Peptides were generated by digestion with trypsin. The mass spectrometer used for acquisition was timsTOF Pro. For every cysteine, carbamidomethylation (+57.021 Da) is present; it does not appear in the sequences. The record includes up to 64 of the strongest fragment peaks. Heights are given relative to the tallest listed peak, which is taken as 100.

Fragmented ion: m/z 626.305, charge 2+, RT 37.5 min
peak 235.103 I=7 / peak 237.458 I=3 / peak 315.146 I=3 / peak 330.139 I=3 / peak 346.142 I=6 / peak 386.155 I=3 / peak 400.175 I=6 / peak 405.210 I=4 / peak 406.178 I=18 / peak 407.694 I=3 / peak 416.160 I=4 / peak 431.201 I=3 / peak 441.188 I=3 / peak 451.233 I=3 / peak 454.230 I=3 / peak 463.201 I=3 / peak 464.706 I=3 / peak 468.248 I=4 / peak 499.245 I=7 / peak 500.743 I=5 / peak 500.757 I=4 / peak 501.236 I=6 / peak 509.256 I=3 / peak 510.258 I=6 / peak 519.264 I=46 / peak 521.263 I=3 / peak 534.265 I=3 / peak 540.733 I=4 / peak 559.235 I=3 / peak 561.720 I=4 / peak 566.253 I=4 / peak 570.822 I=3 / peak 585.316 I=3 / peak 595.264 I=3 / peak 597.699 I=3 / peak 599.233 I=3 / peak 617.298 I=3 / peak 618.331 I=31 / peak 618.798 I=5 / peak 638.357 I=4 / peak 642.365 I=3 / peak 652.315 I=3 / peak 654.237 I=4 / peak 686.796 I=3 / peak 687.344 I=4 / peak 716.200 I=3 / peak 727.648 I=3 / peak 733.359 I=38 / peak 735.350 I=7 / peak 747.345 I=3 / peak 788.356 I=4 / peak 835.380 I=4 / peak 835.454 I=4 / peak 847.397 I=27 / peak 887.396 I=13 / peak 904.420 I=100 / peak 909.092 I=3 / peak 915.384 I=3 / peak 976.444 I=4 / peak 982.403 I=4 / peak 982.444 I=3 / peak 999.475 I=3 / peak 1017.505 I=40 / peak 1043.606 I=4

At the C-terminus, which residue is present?
Arginine (R).

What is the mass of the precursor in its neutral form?
1250.595 Da, where the mass equals 2 times (m/z − 1.00728).

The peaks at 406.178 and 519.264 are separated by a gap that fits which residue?
Taking the difference yields 113.086, in agreement with leucine or isoleucine (L/I), residue mass 113.084.

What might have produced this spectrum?
SFIGNDVLCAR
Confidence: very strong

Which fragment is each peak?
904.420 [y8], 519.264 [y4], 1017.505 [y9], 733.359 [b7], 618.331 [y5], 847.397 [y7], 406.178 [y3], 887.396 [y8-NH3], 235.103 [b2], 501.236 [b5-H2O], 500.743 [y9-NH3++], 405.210 [b4], 617.298 [precursor-H2O++], 509.256 [y9++]

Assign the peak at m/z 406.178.
m/z 406.178 is y3: the last 3 residues (CAR), charge 1+.

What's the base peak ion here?
m/z 904.420 represents y8, namely the last 8 residues (GNDVLCAR), charge 1+.